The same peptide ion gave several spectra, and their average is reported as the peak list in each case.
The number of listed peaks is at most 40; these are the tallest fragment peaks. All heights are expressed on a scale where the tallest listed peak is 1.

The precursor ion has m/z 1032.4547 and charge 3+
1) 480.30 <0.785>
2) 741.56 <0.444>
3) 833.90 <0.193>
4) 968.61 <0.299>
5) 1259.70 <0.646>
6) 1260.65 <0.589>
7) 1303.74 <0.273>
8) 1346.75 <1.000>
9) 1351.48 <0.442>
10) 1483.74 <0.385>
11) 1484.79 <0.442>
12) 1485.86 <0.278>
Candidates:
#1 AADHIMEAEDDVDAEHSSESQSVAPAEVR | 0.60
Peak identities:
y13 1346.75
y12 1259.70
y12 isotope 1260.65
y7 741.56
y25^2+ 1351.48
b14 or y14 1483.74
b9 968.61

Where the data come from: The sample material stems from Zea mays. Tandem mass spectra were obtained by HCD. Fragments were measured at unit resolution, so match them within 0.5 m/z.